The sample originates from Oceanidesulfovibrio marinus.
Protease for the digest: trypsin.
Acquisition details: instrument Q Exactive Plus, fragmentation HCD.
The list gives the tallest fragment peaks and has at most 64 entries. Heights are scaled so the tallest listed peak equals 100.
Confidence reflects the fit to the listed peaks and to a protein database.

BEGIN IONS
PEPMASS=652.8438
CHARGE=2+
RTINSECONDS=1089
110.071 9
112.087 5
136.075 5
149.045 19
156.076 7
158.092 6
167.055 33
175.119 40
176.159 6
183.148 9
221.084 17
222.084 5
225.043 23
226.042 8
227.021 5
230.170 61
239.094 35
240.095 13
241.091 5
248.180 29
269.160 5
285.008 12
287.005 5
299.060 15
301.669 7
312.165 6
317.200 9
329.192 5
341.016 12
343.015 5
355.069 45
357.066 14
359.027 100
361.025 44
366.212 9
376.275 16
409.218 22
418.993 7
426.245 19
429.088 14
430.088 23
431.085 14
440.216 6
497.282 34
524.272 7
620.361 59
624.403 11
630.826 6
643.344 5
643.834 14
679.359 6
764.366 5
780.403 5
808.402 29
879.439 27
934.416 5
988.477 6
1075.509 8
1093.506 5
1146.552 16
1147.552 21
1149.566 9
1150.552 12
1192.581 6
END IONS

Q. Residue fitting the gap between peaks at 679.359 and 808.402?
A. The peaks are 129.043 apart, matching glutamate (E) with residue mass 129.043.

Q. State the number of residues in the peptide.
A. Length: 11 residues.

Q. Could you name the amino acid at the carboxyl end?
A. Arginine, i.e. R.

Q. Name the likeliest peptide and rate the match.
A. [TMT6plex]-SGTGFEAPPGR
Confidence: 99%

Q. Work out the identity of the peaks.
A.
112.087,R-NH3 immonium
158.092,y(1)-NH3
175.119,y(1)
230.170,cleaved tag
312.165,y(3)-NH3
317.200,b(1)
329.192,y(3)
409.218,y(4)-NH3
426.245,y(4)
497.282,y(5)
643.834,p-H2O++
679.359,b(5)
780.403,a(6)
808.402,b(6)
879.439,b(7)
988.477,y(10)

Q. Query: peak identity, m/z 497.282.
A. m/z 497.282 represents y(5), namely the last 5 residues (APPGR), charge 1+.